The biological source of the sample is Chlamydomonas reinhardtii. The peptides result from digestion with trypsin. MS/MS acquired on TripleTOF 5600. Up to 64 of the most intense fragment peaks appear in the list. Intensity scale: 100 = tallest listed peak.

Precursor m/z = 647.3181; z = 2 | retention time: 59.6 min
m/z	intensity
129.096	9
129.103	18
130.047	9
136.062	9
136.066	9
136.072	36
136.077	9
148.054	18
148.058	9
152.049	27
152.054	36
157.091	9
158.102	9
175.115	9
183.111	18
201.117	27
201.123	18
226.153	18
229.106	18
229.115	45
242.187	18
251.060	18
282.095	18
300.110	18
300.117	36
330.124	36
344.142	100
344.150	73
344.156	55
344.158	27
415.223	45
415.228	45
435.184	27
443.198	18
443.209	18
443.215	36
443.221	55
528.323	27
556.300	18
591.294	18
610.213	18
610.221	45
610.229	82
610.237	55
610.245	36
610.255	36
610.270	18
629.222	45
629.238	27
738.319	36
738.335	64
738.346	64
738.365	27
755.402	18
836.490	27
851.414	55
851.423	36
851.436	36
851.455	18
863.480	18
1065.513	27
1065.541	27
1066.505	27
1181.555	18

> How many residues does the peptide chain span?
Residue count: 11.

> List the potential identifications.
- IDDVIKPSDYE, 0.99

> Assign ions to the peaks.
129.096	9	unassigned
129.103	18	unassigned
130.047	9	unassigned
136.062	9	unassigned
136.066	9	unassigned
136.072	36	unassigned
136.077	9	imm(Y)
148.054	18	unassigned
148.058	9	y1
152.049	27	unassigned
152.054	36	unassigned
157.091	9	unassigned
158.102	9	unassigned
175.115	9	unassigned
183.111	18	unassigned
201.117	27	unassigned
201.123	18	a2
226.153	18	unassigned
229.106	18	unassigned
229.115	45	b2
242.187	18	unassigned
251.060	18	unassigned
282.095	18	unassigned
300.110	18	unassigned
300.117	36	int PSD
330.124	36	unassigned
344.142	100	b3
344.150	73	unassigned
344.156	55	unassigned
344.158	27	unassigned
415.223	45	a4
415.228	45	unassigned
435.184	27	unassigned
443.198	18	unassigned
443.209	18	unassigned
443.215	36	b4
443.221	55	unassigned
528.323	27	unassigned
556.300	18	b5
591.294	18	unassigned
610.213	18	unassigned
610.221	45	unassigned
610.229	82	unassigned
610.237	55	y5
610.245	36	unassigned
610.255	36	unassigned
610.270	18	unassigned
629.222	45	unassigned
629.238	27	unassigned
738.319	36	unassigned
738.335	64	y6
738.346	64	unassigned
738.365	27	unassigned
755.402	18	unassigned
836.490	27	unassigned
851.414	55	y7
851.423	36	unassigned
851.436	36	unassigned
851.455	18	b8-17
863.480	18	unassigned
1065.513	27	y9
1065.541	27	unassigned
1066.505	27	unassigned
1181.555	18	unassigned

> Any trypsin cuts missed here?
There are none.

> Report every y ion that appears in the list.
y1, y5, y6, y7 and y9.